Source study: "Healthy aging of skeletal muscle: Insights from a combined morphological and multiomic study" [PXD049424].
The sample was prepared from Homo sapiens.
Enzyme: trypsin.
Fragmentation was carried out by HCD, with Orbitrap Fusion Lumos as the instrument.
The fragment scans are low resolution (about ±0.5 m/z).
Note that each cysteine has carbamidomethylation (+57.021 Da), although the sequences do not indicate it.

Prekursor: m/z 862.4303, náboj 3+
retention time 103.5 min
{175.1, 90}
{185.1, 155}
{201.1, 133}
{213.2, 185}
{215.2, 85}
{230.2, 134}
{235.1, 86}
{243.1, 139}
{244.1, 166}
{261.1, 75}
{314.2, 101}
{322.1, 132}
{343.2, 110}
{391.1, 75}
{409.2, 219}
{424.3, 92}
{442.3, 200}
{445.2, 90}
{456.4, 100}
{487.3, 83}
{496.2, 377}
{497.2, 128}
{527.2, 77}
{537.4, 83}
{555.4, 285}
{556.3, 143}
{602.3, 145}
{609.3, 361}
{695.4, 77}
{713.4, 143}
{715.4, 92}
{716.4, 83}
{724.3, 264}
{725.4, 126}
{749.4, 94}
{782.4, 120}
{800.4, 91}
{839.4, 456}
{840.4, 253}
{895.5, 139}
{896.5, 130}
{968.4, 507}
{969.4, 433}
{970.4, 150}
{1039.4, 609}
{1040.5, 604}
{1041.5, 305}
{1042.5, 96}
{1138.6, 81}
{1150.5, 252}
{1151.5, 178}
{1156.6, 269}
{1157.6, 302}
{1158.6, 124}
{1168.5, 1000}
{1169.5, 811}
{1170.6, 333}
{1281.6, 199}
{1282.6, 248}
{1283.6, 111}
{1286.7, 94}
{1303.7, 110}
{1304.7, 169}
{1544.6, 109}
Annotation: y1 +R 175.1 | y2 +F 322.1 | y3 +S 409.2 | y4 +S 496.2 | y5 +L 609.3 | y6 +D 724.3 | y7 +D 839.4 | y8 +E 968.4 | y9 +A 1039.4 | y10 +E 1168.5 | y11 +I 1281.6 | b2 +VL 213.2 | b3 +T 314.2 | b4 +Q 442.3 | b5 +I 555.4 | b7 +GT 713.4 | b8 +S 800.4 | b11 +IQD 1156.6 | b12 +F 1303.7 | y3-H2O 391.1 | y10-H2O 1150.5 | b4-H2O 424.3 | b5-H2O 537.4 | b7-H2O 695.4 | b8-H2O 782.4 | b9-H2O 895.5 | b11-H2O 1138.6 | a2 185.1 | a5 527.2 | y4 M+1 497.2 | y6 M+1 725.4 | y7 M+1 840.4 | y10-H2O M+1 1151.5 | y10 M+1 1169.5
Ranking:
* VLTQIGTSIQDFIEAEDDLSSFR picked at isotope +1 (85%)
Modifications: none
Formula: C113H178N28O41
Calculated mass: 2583.2704 Da
Matched intensity: 62%
Backbone bonds with an ion: 18 of 22
Source protein: Periostin (POSTN, Q15063)
Taxon: Homo sapiens
Order taken from the database: V1-L2, G6-T7, I9-D11